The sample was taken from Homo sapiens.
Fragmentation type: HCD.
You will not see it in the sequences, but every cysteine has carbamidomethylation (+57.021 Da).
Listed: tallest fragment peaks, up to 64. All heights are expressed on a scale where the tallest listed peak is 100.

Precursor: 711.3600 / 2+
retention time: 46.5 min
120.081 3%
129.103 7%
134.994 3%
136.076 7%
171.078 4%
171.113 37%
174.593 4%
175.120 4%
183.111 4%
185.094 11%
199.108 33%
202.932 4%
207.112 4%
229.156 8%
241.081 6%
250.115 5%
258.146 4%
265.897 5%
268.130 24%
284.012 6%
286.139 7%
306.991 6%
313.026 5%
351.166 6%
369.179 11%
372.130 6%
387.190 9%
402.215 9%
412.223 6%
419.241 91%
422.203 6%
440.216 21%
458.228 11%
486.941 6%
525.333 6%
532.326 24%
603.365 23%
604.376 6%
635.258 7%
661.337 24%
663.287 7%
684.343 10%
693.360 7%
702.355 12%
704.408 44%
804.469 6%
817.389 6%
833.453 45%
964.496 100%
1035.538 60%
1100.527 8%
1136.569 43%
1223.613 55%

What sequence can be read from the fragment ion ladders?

Precursor (2+) at m/z 711.3600: neutral mass 1420.705 Da.

In the y series, reading runs from the C-terminus and begins at water plus a proton (19.018):
y1 175.120: +156.102 = R
y3 419.241: +244.121 = a gap (could be F + P, or L/I + M, in either order)
y4 532.326: +113.085 = L/I
y5 603.365: +71.039 = A
y6 704.408: +101.043 = T
y7 833.453: +129.045 = E
y8 964.496: +131.043 = M
y9 1035.538: +71.042 = A
y10 1136.569: +101.031 = T
y11 1223.613: +87.044 = S
Last y -> MH+ (whole peptide): 198.10 = a gap (could be P + T, in either order)

b ladder, read from the N-terminal end, beginning with a proton (1.007):
b2 199.108: +198.101 = a gap (could be P + T, in either order)
b3 286.139: +87.031 = S
b4 387.190: +101.051 = T
b5 458.228: +71.038 = A
b(n) 1100.527: +642.299 = an unresolved gap
Whole peptide (MH+, less water) minus the last b ion: 303.18 = a gap (could be F + R, in either order)

Given the precursor mass, the b ion at 1100.527 and the y ion at 419.241 break bonds that are 97.05 apart: P
Given the precursor mass, the b ion at 1100.527 and the y ion at 175.120 break bonds that are 147.07 apart: F

Partial sequence: <198.101>STAMETALPFR. Any L could be I.

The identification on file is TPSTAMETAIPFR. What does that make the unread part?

198.101 Da is TP, whose residues add up to 198.100.
Calculated mass 1420.702 Da; observed 1420.705 Da.

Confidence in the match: 99%
Peak labels: 175.120 is y1+ | 419.241 is y3+ | 532.326 is y4+ | 603.365 is y5+ | 704.408 is y6+ | 833.453 is y7+ | 964.496 is y8+ | 1035.538 is y9+ | 1136.569 is y10+ | 1223.613 is y11+ | 199.108 is b2+ | 286.139 is b3+ | 387.190 is b4+ | 458.228 is b5+ | 1100.527 is b11+ | 402.215 is y3-NH3+ | 268.130 is b3-H2O+ | 369.179 is b4-H2O+ | 440.216 is b5-H2O+ | 171.113 is a2+ | 258.146 is a3+ | 702.355 is p-H2O++ | 185.094 is internal PS | 120.081 is F immonium